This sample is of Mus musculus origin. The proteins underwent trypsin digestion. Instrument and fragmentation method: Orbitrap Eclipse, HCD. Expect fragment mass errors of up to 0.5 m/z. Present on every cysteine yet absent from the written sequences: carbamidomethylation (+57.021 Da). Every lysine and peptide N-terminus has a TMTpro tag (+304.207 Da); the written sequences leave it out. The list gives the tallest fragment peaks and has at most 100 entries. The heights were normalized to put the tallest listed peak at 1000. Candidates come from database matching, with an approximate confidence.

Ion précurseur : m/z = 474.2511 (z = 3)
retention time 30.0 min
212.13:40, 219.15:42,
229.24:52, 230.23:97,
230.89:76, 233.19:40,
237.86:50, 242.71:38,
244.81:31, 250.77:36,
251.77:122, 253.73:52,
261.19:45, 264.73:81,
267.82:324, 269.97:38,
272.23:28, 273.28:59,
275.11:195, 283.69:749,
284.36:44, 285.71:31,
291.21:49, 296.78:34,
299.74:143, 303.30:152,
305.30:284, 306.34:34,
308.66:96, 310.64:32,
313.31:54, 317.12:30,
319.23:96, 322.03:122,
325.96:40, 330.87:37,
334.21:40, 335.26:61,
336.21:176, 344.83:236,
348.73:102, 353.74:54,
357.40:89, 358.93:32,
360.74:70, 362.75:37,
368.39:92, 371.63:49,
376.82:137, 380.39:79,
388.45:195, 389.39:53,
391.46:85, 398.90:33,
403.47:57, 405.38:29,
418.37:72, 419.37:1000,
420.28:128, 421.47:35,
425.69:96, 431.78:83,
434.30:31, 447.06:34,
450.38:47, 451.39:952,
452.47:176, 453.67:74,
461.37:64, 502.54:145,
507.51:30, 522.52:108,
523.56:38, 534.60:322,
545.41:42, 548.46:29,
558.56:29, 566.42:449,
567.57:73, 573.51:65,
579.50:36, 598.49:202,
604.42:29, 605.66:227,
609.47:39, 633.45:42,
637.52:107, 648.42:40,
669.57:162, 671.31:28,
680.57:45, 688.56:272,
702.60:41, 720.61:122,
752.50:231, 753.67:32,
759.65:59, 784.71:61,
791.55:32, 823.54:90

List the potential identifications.
NM(ox)ADAM(ox)K, probability 98%

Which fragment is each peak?
y2^2 299.74
b4^2 376.82
a1 391.46
b1 419.37
b1 isotope 420.28
y1 451.39
y1 isotope 452.47
b2 566.42
b2 isotope 567.57
y2 598.49
a3 609.47
b3 637.52
y3 669.57
b4 752.50
b4 isotope 753.67
b5 823.54

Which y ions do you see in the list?
y1, y2 and y3.

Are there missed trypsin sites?
Missed cleavages: none.

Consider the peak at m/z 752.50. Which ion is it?
The signal at m/z 752.50 corresponds to b4, namely the first 4 residues (NMAD), charge 1+.

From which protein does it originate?
ATP-citrate synthase (Acly, Q91V92), residues 545 to 551.